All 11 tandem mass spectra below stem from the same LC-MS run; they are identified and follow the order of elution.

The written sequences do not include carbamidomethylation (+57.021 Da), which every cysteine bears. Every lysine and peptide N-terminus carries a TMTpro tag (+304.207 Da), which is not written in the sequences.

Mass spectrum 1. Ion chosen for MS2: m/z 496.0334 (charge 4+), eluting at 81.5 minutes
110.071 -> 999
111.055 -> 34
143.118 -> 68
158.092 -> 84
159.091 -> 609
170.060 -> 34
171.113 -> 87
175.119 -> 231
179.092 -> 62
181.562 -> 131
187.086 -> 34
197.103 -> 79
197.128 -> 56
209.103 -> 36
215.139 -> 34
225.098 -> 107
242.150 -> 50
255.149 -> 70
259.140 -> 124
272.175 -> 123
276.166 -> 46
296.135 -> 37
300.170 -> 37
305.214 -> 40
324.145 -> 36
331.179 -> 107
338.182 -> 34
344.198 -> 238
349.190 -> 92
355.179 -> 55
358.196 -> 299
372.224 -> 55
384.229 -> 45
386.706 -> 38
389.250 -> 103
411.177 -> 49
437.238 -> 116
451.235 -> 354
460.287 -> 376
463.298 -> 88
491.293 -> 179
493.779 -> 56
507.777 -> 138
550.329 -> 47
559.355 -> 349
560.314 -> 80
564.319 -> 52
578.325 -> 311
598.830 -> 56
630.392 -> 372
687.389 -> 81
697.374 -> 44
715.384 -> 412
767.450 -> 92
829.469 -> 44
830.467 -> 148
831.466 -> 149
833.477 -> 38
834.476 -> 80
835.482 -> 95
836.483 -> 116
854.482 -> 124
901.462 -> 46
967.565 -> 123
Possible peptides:
1) WSHWILSHAVALTR | 99%
Error: +1.3 ppm | Protein: Argininosuccinate lyase (ASL, P04424) | Taxon: Homo sapiens | Neutral mass: 1980.104 Da | Residues the ladder does not order: none
Peak identities:
- y1, 175.119
- y2, 276.166
- y3, 389.250
- y4, 460.287
- y5, 559.355
- y6, 630.392
- y7, 767.450
- y7++, 384.229
- y8, 854.482
- y9, 967.565
- b1, 491.293
- b2, 578.325
- b3, 715.384
- b3++, 358.196
- b4, 901.462
- b4++, 451.235
- b5++, 507.777
- b6++, 564.319
- y1-NH3, 158.092
- y2-NH3, 259.140
- y3-NH3, 372.224
- b2-H2O, 560.314
- b3-H2O, 697.374
- b3-H2O++, 349.190
- b7-H2O++, 598.830
- a1, 463.298
- a2, 550.329
- a3, 687.389
- internal AV-CO, 143.118
- internal AV, 171.113
- internal SH-CO, 197.103
- internal LT-H2O, 197.128
- internal HA, 209.103
- internal LT, 215.139
- internal SH, 225.098
- internal AVA, 242.150
- internal WI-CO, 272.175
- internal SHA, 296.135
- internal WI, 300.170
- internal HW, 324.145
- internal LSH, 338.182
- internal SHW, 411.177
- H immonium, 110.071
- W immonium, 159.091
- cleaved tag, 305.214

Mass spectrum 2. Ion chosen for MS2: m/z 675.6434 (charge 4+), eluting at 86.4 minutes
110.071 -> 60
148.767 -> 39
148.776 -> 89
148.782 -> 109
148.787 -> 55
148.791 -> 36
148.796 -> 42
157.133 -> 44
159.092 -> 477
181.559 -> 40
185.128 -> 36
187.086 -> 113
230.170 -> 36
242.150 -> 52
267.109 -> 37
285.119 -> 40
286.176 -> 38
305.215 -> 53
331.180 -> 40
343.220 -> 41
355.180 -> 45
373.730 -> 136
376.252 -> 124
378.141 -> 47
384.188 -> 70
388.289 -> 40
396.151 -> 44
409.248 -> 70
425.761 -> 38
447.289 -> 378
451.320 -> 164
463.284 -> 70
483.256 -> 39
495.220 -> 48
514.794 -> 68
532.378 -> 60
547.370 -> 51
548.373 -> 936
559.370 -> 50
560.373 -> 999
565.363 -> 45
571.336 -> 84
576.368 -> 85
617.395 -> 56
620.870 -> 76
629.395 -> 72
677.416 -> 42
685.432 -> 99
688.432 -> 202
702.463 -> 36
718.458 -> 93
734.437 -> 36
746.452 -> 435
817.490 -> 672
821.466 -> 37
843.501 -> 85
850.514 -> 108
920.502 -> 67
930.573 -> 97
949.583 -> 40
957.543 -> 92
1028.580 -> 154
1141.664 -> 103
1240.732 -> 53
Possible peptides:
1) AALWALQGGTSVVIANGTHPK | 99%
Error: +1.1 ppm | Protein: Delta-1-pyrroline-5-carboxylate synthase (ALDH18A1, P54886) | Taxon: Homo sapiens | Neutral mass: 2698.544 Da | Residues the ladder does not order: G8-V12, G17-T18
Peak identities:
- y1, 451.320
- y2, 548.373
- y3, 685.432
- y3++, 343.220
- y5, 843.501
- y6, 957.543
- y7, 1028.580
- y7++, 514.794
- y8, 1141.664
- y8++, 571.336
- y9, 1240.732
- y9++, 620.870
- y14++, 821.466
- b1, 376.252
- b2, 447.289
- b3, 560.373
- b4, 746.452
- b5, 817.490
- b6, 930.573
- a3, 532.378
- a4, 718.458
- internal AL-CO, 157.133
- internal AL, 185.128
- internal LQ, 242.150
- internal SVV, 286.176
- H immonium, 110.071
- W immonium, 159.092
- cleaved tag, 305.215

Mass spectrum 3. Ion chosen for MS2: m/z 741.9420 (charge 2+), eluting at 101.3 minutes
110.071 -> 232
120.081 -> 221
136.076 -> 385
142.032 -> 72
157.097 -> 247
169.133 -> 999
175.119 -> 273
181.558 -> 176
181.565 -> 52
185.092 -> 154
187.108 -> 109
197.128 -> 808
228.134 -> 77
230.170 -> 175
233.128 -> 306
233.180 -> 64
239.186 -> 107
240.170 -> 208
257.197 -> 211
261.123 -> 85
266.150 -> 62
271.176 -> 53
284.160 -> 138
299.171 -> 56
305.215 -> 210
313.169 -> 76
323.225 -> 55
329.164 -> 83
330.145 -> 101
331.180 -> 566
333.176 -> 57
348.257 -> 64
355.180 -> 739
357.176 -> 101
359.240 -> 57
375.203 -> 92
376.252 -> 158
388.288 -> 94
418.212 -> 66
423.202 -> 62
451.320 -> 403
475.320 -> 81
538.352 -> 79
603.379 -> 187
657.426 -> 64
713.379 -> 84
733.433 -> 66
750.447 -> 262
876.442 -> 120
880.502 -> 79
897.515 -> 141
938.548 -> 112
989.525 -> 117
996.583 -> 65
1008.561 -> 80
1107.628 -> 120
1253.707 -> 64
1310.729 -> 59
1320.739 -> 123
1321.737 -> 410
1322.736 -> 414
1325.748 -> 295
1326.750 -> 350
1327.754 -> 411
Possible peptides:
1) AVQFFVQALR | 99%
Error: +1.0 ppm | Protein: DnaJ homolog subfamily C member 7 (DNAJC7, Q99615) | Taxon: Homo sapiens | Neutral mass: 1481.869 Da | Residues the ladder does not order: A8-L9
Peak identities:
- y1, 175.119
- y3, 359.240
- y6, 733.433
- y7, 880.502
- y8, 1008.561
- y9, 1107.628
- b1, 376.252
- b2, 475.320
- b3, 603.379
- b4, 750.447
- b5, 897.515
- b6, 996.583
- y2-NH3, 271.176
- a1, 348.257
- F immonium, 120.081
- cleaved tag, 305.215

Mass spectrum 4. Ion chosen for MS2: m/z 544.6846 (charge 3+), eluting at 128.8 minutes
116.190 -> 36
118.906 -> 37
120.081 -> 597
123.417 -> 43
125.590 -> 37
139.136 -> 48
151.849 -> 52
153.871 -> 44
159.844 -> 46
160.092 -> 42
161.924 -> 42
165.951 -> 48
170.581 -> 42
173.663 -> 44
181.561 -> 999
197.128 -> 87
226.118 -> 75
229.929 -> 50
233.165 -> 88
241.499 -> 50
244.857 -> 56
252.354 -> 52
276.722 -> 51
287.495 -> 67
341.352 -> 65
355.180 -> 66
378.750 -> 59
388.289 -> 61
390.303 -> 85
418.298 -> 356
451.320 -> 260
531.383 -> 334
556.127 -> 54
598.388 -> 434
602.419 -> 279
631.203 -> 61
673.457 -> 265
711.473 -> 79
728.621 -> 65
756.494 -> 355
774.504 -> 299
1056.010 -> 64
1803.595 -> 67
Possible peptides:
1) IIAATFLFK | 99%
Error: +0.7 ppm | Protein: Isopentenyl-diphosphate Delta-isomerase 1 (IDI1, Q13907) | Taxon: Homo sapiens | Neutral mass: 1631.032 Da | Residues the ladder does not order: none
Peak identities:
- y1, 451.320
- y2, 598.388
- y3, 711.473
- b1, 418.298
- b2, 531.383
- b3, 602.419
- b4, 673.457
- b5, 774.504
- b5-H2O, 756.494
- a1, 390.303
- F immonium, 120.081

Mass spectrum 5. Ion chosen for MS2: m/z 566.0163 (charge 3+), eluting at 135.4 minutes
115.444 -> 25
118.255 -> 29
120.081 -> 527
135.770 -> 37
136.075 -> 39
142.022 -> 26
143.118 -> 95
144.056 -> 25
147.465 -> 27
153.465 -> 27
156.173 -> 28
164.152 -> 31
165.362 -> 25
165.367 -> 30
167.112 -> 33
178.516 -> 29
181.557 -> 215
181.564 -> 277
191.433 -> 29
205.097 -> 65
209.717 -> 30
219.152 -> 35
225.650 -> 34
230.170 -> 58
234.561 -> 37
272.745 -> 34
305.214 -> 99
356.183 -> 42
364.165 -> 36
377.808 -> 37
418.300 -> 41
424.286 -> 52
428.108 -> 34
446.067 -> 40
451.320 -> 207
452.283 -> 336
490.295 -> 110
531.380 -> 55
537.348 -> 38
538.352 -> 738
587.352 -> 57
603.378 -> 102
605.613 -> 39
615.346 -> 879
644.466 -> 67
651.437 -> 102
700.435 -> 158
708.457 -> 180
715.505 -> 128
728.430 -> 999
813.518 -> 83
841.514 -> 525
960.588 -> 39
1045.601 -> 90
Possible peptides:
1) FYLLFGISK | 99%
Error: +0.8 ppm | Protein: Neurofibromin (NF1, P21359) | Taxon: Homo sapiens | Neutral mass: 1695.027 Da | Residues the ladder does not order: none
Peak identities:
- y1, 451.320
- y2, 538.352
- y3, 651.437
- y4, 708.457
- b1, 452.283
- b2, 615.346
- b3, 728.430
- b4, 841.514
- b6, 1045.601
- a1, 424.286
- a2, 587.352
- a3, 700.435
- a4, 813.518
- internal FG, 205.097
- F immonium, 120.081
- Y immonium, 136.075
- cleaved tag, 305.214

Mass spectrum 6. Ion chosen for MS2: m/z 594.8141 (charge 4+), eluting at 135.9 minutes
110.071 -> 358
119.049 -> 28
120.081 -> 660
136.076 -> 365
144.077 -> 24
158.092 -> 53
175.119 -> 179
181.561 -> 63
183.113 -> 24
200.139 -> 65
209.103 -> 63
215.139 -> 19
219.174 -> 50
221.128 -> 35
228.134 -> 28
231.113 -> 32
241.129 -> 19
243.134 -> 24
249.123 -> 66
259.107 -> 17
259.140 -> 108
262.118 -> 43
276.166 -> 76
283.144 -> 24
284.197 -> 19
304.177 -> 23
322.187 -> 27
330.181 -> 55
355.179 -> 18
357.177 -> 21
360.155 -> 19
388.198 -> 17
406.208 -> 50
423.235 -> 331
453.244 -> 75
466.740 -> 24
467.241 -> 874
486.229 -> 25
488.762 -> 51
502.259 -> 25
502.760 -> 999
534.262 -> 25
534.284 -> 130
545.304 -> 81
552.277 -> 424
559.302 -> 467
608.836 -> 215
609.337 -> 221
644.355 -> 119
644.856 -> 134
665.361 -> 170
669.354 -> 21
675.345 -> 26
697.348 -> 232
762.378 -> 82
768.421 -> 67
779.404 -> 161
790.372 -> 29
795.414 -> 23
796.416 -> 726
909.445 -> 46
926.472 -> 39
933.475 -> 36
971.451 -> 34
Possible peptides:
1) NDYVHALVAYFNIEFTR | 99%
Error: +1.6 ppm | Protein: Protein arginine N-methyltransferase 1 (PRMT1, Q99873) | Taxon: Homo sapiens | Neutral mass: 2375.227 Da | Residues the ladder does not order: N1-D2
Peak identities:
- y1, 175.119
- y2, 276.166
- y3, 423.235
- y4, 552.277
- y5, 665.361
- y6, 779.404
- y7, 926.472
- b2, 534.284
- b3, 697.348
- b4, 796.416
- b5, 933.475
- b5++, 467.241
- b6++, 502.760
- b7++, 559.302
- b8++, 608.836
- b9++, 644.355
- y1-NH3, 158.092
- y2-NH3, 259.140
- y3-NH3, 406.208
- y4-H2O, 534.262
- y6-NH3, 762.378
- y7-NH3, 909.445
- a3, 669.354
- a4, 768.421
- internal NI-CO, 200.139
- internal HA, 209.103
- internal IE-CO, 215.139
- internal FT-CO, 221.128
- internal NI, 228.134
- internal FT-H2O, 231.113
- internal IE, 243.134
- internal FT, 249.123
- internal FN, 262.118
- internal ALV, 284.197
- internal HAL, 322.187
- internal NIE, 357.177
- H immonium, 110.071
- F immonium, 120.081
- Y immonium, 136.076
- b8++ iso1, 609.337
- b9++ iso1, 644.856

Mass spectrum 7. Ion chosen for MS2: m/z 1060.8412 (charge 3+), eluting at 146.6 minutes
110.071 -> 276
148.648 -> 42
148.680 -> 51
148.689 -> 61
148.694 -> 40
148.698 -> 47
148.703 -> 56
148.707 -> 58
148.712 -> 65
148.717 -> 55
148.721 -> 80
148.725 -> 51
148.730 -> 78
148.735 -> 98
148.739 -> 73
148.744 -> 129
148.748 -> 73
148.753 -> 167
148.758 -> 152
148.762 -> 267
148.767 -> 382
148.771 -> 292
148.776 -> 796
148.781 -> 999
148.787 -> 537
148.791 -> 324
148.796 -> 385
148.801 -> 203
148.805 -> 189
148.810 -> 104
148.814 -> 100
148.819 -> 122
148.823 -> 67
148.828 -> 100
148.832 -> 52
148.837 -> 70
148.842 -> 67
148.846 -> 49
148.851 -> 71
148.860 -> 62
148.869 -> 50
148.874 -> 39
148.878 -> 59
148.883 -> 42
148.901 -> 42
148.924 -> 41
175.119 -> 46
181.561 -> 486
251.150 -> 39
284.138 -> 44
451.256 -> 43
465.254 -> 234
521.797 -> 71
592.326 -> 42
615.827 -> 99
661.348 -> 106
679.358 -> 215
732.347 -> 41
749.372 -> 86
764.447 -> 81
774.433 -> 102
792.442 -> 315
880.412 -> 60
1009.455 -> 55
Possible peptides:
1) DATSIHLMGIWCYTFAEMPWYQR | 90%
Error: +0.8 ppm | Protein: Regulator of microtubule dynamics protein 1 (RMDN1, Q96DB5) | Taxon: Homo sapiens | Neutral mass: 3179.502 Da | Residues the ladder does not order: D1-T3, M8-G9, I10-A16, P19-Q22
Peak identities:
- y1, 175.119
- y5, 749.372
- y6, 880.412
- y7, 1009.455
- b3, 592.326
- b4, 679.358
- b5, 792.442
- b6++, 465.254
- b7++, 521.797
- b9++, 615.827
- y5-NH3, 732.347
- b4-H2O, 661.348
- b5-H2O, 774.433
- a5, 764.447
- H immonium, 110.071

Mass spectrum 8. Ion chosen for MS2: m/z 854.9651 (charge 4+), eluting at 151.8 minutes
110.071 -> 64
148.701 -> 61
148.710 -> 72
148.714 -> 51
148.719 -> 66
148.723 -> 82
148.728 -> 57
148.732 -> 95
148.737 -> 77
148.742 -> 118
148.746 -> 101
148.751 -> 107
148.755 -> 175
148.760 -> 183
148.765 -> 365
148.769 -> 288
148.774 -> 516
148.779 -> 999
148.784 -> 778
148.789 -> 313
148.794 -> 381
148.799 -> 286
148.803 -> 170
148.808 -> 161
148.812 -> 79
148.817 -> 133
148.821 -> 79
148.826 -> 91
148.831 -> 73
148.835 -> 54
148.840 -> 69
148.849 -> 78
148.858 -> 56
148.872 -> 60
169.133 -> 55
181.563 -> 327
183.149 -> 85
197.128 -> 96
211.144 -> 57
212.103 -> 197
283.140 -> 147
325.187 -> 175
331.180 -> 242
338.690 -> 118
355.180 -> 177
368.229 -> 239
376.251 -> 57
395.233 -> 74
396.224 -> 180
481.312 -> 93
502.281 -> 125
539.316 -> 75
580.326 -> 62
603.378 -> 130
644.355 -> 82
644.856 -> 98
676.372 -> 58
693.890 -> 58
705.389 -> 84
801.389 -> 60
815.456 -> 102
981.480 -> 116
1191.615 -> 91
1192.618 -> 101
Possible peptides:
1) YAHLVDVGQVGVNVPIPVPLPM(+15.99)FSFTGSR | 90%
Error: +0.8 ppm | Protein: Methylmalonate-semialdehyde/malonate-semialdehyde dehydrogenase [acylating], mitochondrial (ALDH6A1, Q02252) | Taxon: Homo sapiens | Neutral mass: 3415.831 Da | Residues the ladder does not order: Y1-A2, V5-D6, V7-G8, G11-M22, F23-R29
Peak identities:
- y7, 801.389
- b2, 539.316
- b3, 676.372
- b3++, 338.690
- b4++, 395.233
- b6++, 502.281
- b8++, 580.326
- b9++, 644.355
- b10++, 693.890
- y9-CH4SO, 981.480
- y11-CH4SO, 1191.615
- H immonium, 110.071
- b9++ iso1, 644.856
- y11-CH4SO iso1, 1192.618

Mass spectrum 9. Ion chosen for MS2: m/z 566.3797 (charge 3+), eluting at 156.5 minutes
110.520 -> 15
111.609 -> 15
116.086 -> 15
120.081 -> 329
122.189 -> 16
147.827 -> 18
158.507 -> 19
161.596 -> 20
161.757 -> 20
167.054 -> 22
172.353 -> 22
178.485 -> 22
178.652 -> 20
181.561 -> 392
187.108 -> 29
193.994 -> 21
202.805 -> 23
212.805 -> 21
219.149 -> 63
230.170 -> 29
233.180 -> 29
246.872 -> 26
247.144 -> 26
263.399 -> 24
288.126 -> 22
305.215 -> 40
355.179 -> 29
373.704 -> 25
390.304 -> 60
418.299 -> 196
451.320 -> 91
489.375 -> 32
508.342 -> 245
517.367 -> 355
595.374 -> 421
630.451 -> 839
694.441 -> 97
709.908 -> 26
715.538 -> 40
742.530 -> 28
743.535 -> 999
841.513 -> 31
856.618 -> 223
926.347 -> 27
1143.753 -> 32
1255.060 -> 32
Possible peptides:
1) IVLLIFVSGK | 99%
Error: +1.4 ppm | Neutral mass: 1696.117 Da | Residues the ladder does not order: none
Peak identities:
- y1, 451.320
- y2, 508.342
- y3, 595.374
- y4, 694.441
- y5, 841.513
- b1, 418.299
- b2, 517.367
- b3, 630.451
- b4, 743.535
- b5, 856.618
- a1, 390.304
- a2, 489.375
- a4, 715.538
- internal VS, 187.108
- internal FV-CO, 219.149
- internal FV, 247.144
- F immonium, 120.081
- cleaved tag, 305.215

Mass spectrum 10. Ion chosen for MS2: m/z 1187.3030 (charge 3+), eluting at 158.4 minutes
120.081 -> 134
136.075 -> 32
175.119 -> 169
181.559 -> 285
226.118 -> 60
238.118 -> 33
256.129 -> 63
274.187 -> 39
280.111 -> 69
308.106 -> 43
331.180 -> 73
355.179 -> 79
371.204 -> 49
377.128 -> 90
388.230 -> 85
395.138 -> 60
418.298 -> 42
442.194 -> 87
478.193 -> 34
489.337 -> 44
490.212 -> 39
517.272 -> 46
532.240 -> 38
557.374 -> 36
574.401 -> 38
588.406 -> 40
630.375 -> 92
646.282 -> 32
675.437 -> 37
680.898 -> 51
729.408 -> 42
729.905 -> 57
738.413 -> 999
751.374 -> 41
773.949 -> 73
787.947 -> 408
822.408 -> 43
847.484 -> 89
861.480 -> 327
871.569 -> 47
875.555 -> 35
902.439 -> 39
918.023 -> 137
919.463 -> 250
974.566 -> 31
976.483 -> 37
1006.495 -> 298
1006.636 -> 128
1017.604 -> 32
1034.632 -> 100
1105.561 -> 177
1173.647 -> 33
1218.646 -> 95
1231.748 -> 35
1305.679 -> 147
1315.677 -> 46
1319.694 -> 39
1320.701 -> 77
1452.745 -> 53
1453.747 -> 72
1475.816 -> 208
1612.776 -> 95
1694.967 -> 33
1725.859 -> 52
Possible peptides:
1) LRPLSYPQTDVFLICFSLVSPASFENVR | 99%
Error: +0.1 ppm | Neutral mass: 3558.887 Da | Residues the ladder does not order: P3-S5, P7-Q8, S23-F24
Peak identities:
- y1, 175.119
- y2, 274.187
- y3, 388.230
- y4, 517.272
- y6, 751.374
- y7, 822.408
- y8, 919.463
- y9, 1006.495
- y10, 1105.561
- y11, 1218.646
- y12, 1305.679
- y13, 1452.745
- y14, 1612.776
- y15, 1725.859
- b1, 418.298
- b2, 574.401
- b5, 871.569
- b6, 1034.632
- b8++, 630.375
- b9++, 680.898
- b10, 1475.816
- b10++, 738.413
- b11++, 787.947
- b12++, 861.480
- b13++, 918.023
- b14++, 974.566
- y3-NH3, 371.204
- y8-NH3, 902.439
- b2-NH3, 557.374
- b6-NH3, 1017.604
- b10-H2O++, 729.408
- b10-NH3++, 729.905
- a6, 1006.636
- internal PQ, 226.118
- internal SPA-H2O, 238.118
- internal SPA, 256.129
- internal CF-CO, 280.111
- internal CF, 308.106
- internal CFS-H2O, 377.128
- internal CFS, 395.138
- internal PQTD, 442.194
- internal SFEN, 478.193
- internal PASFE, 532.240
- internal PASFEN, 646.282
- F immonium, 120.081
- Y immonium, 136.075
- y13 iso1, 1453.747

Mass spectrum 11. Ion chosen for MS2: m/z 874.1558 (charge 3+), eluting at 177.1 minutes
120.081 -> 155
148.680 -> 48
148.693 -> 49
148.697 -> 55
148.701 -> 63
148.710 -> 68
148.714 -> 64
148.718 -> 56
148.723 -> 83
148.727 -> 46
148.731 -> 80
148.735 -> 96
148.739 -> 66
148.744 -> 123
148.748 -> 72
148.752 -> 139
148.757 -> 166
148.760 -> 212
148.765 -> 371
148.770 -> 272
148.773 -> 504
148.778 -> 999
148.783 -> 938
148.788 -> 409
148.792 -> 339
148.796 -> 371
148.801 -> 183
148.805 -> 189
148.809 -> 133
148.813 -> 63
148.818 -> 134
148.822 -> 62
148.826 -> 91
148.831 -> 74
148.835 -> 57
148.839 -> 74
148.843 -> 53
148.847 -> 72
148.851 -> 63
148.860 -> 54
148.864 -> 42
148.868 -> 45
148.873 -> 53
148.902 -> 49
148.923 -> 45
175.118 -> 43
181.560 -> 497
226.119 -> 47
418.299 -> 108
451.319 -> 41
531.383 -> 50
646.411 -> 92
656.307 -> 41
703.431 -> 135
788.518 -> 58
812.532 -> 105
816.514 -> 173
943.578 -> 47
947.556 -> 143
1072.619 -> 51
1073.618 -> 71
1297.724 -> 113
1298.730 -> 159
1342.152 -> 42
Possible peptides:
1) LLDGLMFQTPQEMGLIVIAAR | 90%
Error: +0.1 ppm | Protein: Biotin--protein ligase (HLCS, P50747) | Taxon: Homo sapiens | Neutral mass: 2619.446 Da | Residues the ladder does not order: F7-T9, P10-Q11, G14-A20
Peak identities:
- y1, 175.118
- y8, 812.532
- y9, 943.578
- y10, 1072.619
- y12, 1297.724
- b1, 418.299
- b2, 531.383
- b3, 646.411
- b4, 703.431
- b5, 816.514
- b6, 947.556
- a5, 788.518
- F immonium, 120.081
- y12 iso1, 1298.730

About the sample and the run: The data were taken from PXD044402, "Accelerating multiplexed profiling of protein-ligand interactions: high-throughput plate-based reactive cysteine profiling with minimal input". The sample was sourced from Homo sapiens. The study develops a plate-based, low-input, 18-plex TMT reactive cysteine profiling platform and uses it to screen electrophile libraries and covalent drugs for cysteine engagement in native human cell proteomes. Compound-treated lysates are labelled with a desthiobiotin iodoacetamide probe, multiplexed with TMT, enriched on streptavidin and analysed by LC-MS/MS. Sample conditions: strain: HEK293T; material: cell lysate; extract: DBIA-labelled cysteine peptides, streptavidin enrichment. Digestion: trypsin. Instrument: Orbitrap Eclipse (fragmentation by HCD).